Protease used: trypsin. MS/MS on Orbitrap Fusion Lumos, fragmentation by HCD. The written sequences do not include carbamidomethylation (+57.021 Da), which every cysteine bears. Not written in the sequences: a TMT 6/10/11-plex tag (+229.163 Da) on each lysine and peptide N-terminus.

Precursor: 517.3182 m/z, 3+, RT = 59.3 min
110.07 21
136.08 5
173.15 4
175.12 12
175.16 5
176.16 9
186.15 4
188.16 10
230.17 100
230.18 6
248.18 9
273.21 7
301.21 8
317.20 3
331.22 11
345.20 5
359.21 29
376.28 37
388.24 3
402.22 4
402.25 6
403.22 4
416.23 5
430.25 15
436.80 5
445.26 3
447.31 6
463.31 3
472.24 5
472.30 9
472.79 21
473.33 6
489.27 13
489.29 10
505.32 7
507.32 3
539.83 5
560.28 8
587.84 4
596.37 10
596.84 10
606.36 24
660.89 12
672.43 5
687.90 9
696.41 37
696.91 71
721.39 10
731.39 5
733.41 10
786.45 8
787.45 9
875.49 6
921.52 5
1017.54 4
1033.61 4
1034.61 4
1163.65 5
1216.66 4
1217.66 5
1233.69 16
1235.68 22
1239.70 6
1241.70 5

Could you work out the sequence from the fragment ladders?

Precursor m/z 517.3182 at 3+ works out to 1548.933 Da neutral mass.

Reading the y ions from the C-terminus, with water plus a proton (19.018) as the start:
y1 376.28: +357.26 = K(+229.16)
y2 505.32: +129.04 = E
y3 606.36: +101.04 = T
y4 721.39: +115.03 = D
Last y ion to MH+: 828.55 = a gap, not read here

b series read N-terminus first; origin at a proton (1.007):
b1 359.21: +358.20 = E with the terminal +229.16
b2 472.30: +113.09 = L/I

From b 472.30, y 721.39 and the neutral mass: 357.26 = K(+229.16)

Matched peptide: EIKDTEK. Calculated mass: 1548.933 Da. Caveat: nothing in these steps tells L from I.

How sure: 99%
Annotation: cleaved tag at 230.17; a(1) at 331.22; b(1) at 359.21; y(1) at 376.28; b(2) at 472.30; b(4)^2 at 472.79; y(2) at 505.32; y(5)^2 at 539.83; b(6)^2 at 587.84; y(6)^2 at 596.37; y(3) at 606.36; y(4) at 721.39